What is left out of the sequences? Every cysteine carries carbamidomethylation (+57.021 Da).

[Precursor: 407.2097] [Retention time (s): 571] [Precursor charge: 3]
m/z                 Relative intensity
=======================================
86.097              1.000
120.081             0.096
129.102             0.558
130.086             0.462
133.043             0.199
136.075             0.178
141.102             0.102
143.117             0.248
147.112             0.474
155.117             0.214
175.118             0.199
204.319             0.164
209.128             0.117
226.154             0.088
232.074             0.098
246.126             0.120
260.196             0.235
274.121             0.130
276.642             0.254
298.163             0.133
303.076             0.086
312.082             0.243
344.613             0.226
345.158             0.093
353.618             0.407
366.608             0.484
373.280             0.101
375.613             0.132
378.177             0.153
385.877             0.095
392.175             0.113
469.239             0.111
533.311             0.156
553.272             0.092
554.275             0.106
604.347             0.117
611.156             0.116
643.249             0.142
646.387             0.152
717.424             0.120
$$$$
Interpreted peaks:
86.097,imm L/I
129.102,y1-H2O
130.086,y1-NH3
133.043,imm C(cam)
147.112,y1
209.128,b2-NH3
226.154,b2
260.196,y2
345.158,int ACL
373.280,y3
385.877,precursor-CH4SO³⁺
469.239,b4
533.311,y4
553.272,y9-NH3²⁺
604.347,y5
Rank 1: [Delta:H(2)C(2)]-AKQDM[Oxidation]ACLLK [85%]; alternatively none of these [15%]
Error: -2.3 ppm
Intensity explained: 47%
Bond coverage: 7 of 9
Observed mass: 1218.607 Da
Order not fixed by the main ion series: A1-K2, Q3-D4

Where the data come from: Source species: Mus musculus. Conditions of this sample: treatment: anti-MCCA antibody pull-down. The proteins underwent trypsin digestion. The peptide ions were fragmented by HCD; the mass spectrometer was Q Exactive.